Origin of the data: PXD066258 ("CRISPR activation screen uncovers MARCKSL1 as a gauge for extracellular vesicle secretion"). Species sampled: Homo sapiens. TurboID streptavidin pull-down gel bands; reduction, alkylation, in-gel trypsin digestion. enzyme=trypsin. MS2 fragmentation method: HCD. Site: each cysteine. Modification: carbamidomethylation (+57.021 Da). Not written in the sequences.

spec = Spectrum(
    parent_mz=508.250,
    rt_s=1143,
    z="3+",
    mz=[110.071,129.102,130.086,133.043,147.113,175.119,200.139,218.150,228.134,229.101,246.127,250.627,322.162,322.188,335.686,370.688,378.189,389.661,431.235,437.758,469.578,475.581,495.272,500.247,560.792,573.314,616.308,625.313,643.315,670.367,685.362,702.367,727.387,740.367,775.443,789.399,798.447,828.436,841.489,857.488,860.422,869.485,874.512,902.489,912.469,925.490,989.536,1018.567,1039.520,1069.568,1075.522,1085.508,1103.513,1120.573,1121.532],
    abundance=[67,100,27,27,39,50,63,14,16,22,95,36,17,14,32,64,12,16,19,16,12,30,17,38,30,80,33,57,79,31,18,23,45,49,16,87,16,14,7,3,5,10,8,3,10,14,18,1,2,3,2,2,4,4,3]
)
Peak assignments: y1-H2O (129.102), y1-NH3 (130.086), a1 (133.043), y1 (147.113), y2-H2O (200.139), y2 (218.150), a2 (246.127), y8^2+ (437.758), y9^2+ (495.272), y10^2+ (560.792), y11-H2O^2+ (616.308), y11^2+ (625.313), y7 (775.443), y8-NH3 (857.488), y8 (874.512), y9 (989.536), y10 (1120.573)
Ranked matches:
- CLEMDVEKRGSAK | 0.99
Mods: only the fixed ones; Elemental formula: C61H107N19O22S2; Calculated monoisotopic mass: 1521.7279 Da; Intensity explained: 37%; Cleavages seen: 7 of 12; Residues whose order the peaks leave open: C1-L2, E7-S11